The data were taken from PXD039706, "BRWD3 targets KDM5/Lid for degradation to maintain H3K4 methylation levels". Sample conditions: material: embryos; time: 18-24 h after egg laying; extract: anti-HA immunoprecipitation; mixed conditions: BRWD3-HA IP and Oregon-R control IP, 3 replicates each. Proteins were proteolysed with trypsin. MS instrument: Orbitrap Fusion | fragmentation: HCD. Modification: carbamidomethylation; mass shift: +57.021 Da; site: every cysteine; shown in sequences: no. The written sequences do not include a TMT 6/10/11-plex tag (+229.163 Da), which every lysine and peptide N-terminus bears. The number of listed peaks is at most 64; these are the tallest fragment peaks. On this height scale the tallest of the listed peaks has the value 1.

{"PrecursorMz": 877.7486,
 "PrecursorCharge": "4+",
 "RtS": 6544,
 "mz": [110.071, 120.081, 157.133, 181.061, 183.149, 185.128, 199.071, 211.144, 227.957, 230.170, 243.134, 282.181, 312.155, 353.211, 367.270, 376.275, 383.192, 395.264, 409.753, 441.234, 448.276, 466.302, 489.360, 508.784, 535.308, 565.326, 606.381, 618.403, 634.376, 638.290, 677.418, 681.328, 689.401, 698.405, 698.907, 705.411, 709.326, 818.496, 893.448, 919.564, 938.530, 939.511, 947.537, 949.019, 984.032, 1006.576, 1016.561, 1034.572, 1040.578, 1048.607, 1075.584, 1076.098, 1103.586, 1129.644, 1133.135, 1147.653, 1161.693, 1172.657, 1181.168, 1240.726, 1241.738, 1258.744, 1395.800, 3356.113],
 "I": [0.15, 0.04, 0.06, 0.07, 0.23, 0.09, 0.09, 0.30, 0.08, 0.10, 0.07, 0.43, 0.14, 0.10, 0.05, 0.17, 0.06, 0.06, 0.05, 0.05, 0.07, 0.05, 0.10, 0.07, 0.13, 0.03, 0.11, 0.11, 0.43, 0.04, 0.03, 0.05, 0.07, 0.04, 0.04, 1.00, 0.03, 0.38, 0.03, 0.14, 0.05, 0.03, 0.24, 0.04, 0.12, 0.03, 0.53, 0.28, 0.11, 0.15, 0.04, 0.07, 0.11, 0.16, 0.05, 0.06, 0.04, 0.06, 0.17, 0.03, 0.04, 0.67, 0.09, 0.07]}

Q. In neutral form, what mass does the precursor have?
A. The neutral mass is 3506.965 Da, from (m/z − 1.00728) × 4.

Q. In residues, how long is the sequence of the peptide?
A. It has 29 residues.

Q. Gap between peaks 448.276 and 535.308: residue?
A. The gap amounts to 87.032; the matching residue is serine (S) at residue mass 87.032.

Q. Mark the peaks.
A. 376.275 -> y(1) +K, 489.360 -> y(2) +L, 618.403 -> y(3) +E, 919.564 -> y(6) +TLS, 1048.607 -> y(7) +E, 1161.693 -> y(8) +I, 1258.744 -> y(9) +P, 1395.800 -> y(10) +H, 698.405 -> y(10)(2+), 984.032 -> y(16)(2+), 1040.578 -> y(17)(2+) +L, 1076.098 -> y(18)(2+) +A, 1181.168 -> y(20)(2+) +PL, 448.276 -> b(2) +AF, 535.308 -> b(3) +S, 634.376 -> b(4) +V, 705.411 -> b(5) +A, 818.496 -> b(6) +L, 947.537 -> b(7) +E, 1034.572 -> b(8) +S, 1147.653 -> b(9) +I, 1240.726 -> y(9)-H2O, 689.401 -> y(10)-H2O(2+), 939.511 -> y(15)-H2O(2+), 1172.657 -> y(20)-NH3(2+), 1016.561 -> b(8)-H2O, 1129.644 -> b(9)-H2O, 606.381 -> a(4), 677.418 -> a(5), 1006.576 -> a(8), 157.133 -> internal-AL-CO, 183.149 -> internal-IP-CO, 185.128 -> internal-AL, 211.144 -> internal-IP, 243.134 -> internal-LE, 282.181 -> internal-PLA, 395.264 -> internal-IPLA, 441.234 -> internal-PIET, 466.302 -> internal-PLALA, 110.071 -> Imm-H, 120.081 -> Imm-F, 230.170 -> tag ion, 698.907 -> y(10)(2+) 13C, 1241.738 -> y(9)-H2O 13C

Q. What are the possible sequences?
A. AFSVALESIPLALAENSGLHPIETLSELK, 99%

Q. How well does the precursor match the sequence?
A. The deviation from the calculated m/z of 877.7483 is +0.3 ppm.

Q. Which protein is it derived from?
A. T-complex protein 1 subunit epsilon (CCT5, Q7KKI0), residues 451 to 479; number of other genes with the same peptide: 1.

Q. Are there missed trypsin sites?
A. None.

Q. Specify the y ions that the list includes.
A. y1, y2, y3, y6, y7, y8, y9, y10, y16, y17, y18 and y20.